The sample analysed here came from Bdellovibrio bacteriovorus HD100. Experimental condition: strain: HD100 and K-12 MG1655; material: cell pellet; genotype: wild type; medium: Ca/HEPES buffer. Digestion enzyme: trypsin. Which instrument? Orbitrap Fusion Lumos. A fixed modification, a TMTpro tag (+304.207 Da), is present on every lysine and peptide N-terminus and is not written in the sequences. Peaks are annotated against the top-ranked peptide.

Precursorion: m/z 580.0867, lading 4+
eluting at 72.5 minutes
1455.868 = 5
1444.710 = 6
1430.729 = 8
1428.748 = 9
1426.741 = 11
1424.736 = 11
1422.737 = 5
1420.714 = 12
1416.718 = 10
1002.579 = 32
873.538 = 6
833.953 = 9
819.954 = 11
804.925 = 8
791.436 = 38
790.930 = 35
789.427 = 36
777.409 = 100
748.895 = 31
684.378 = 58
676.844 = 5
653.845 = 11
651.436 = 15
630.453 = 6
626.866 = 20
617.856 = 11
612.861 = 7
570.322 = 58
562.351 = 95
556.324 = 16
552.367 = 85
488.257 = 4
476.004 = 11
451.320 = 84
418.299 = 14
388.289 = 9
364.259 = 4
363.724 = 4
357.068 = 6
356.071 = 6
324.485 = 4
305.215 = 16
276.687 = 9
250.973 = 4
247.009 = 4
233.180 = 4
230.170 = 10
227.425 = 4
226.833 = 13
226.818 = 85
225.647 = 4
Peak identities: {"451.320": "y1 +K", "552.367": "y2 +T", "276.687": "y2^2", "651.436": "y3 +V", "418.299": "b1 +I", "630.453": "b3 +LV", "873.538": "b5 +DQ", "1002.579": "b6 +E", "570.322": "b7^2 +H", "626.866": "b8^2 +L", "684.378": "b9^2 +D", "748.895": "b10^2 +E", "777.409": "b11^2 +G", "833.953": "b12^2 +I", "617.856": "b8-H2O^2", "305.215": "intact tag"}
Likeliest peptide: ILVDQEHLDEGIVTK
Confidence in the match: near certain
Runners-up: none in contention
Calculated mass: 2316.3186 Da
Error: -0.4 ppm
Bonds covered: 12 of 14
Species: Bdellovibrio bacteriovorus
Neutral mass: 2316.318 Da